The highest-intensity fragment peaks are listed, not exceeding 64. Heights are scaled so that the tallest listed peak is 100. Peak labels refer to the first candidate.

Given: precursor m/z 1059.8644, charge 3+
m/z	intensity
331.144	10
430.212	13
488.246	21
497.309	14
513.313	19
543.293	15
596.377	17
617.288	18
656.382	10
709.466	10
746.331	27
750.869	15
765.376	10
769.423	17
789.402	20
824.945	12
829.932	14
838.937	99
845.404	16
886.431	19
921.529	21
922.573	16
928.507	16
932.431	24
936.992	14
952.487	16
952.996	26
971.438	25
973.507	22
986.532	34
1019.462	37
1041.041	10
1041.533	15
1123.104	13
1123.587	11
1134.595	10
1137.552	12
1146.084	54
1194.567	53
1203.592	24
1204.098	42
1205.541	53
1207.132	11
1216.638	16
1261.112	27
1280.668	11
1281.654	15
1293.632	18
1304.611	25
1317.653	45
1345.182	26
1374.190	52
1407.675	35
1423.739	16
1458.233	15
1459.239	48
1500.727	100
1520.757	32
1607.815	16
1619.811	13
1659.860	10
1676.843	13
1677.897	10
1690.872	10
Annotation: 488.246 y4, 617.288 y5 +E, 746.331 y6 +E, 845.404 y7 +V, 932.431 y8 +S, 1019.462 y9 +S, 1205.541 y10 +W, 1304.611 y11 +V, 1500.727 y13 +PV, 750.869 y13^2, 1146.084 y20^2, 1203.592 y21^2 +D, 1261.112 y22^2 +D, 1317.653 y23^2 +L, 1374.190 y24^2 +I, 1423.739 y25^2 +V, 1459.239 y26^2 +A, 331.144 b3 +MQA, 430.212 b4 +V, 543.293 b5 +I, 656.382 b6 +L, 886.431 b8 +DD, 789.402 b14^2, 838.937 b15^2 +V, 936.992 b17^2 +PV, 986.532 b18^2 +V, 1280.668 b23^2, 1345.182 b24^2 +E, 1458.233 b26^2 +PQ[Deamidated], 829.932 b15-18^2, 1207.132 b22-18^2, 1204.098 y21^2 iso1
Potential peptides:
1. MQAVILDDPLEHSKVPVVWSSVEEPQ[Deamidated]SR isolated at M+1, 90%
Modified residues: deamidation on Q26

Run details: Experimental condition: organism: acid mine drainage microbial community; material: biofilm; time: time point 0; setting: laboratory bioreactor, 40 °C, aerobic. Protease: trypsin. Spectra were recorded on LTQ Orbitrap Velos using CID fragmentation.